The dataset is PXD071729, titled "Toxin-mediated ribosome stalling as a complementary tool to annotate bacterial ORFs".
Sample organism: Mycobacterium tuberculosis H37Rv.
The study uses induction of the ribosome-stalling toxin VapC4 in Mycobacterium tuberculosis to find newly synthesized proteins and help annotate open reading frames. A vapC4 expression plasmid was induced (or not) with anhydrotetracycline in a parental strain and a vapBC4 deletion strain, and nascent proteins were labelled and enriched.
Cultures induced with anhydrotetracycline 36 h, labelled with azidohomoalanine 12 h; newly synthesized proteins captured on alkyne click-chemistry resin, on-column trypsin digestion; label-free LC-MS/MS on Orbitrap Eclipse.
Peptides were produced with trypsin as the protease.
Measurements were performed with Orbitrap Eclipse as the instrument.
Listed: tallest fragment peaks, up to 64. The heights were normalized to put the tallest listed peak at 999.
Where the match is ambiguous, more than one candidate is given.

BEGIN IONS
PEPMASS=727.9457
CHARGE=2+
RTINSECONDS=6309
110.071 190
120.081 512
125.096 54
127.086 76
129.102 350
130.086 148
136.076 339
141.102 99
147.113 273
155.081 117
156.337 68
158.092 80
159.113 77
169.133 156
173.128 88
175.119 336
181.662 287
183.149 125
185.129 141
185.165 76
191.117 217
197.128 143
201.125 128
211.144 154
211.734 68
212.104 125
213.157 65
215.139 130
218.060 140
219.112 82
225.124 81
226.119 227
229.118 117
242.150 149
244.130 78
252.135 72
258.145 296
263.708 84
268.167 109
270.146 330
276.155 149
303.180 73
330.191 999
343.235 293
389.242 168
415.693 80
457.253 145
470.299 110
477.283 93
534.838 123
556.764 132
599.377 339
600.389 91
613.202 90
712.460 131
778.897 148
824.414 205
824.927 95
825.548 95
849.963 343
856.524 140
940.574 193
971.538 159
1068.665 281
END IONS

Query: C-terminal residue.
The residue is lysine (K).

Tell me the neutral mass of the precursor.
1453.877 Da, calculated as (m/z − 1.00728) × 2.

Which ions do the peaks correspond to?
147.11 [y1 +K]; 276.16 [y2 +E]; 389.24 [y3 +L]; 599.38 [y5 +PL]; 712.46 [y6 +L]; 825.55 [y7 +L]; 940.57 [y8 +D]; 1068.67 [y9 +K]; 534.84 [y9++]; 856.52 [b8]; 477.28 [b9++ +P]; 129.10 [y1-H2O]; 130.09 [y1-NH3]; 258.15 [y2-H2O]; 270.15 [b3-H2O]; 159.11 [a2]; 470.30 [internal KDLL]

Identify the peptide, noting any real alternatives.
1. VSTVKDLLPLLEK (confidence 0.99)

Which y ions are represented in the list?
y1, y2, y3, y5, y6, y7, y8 and y9.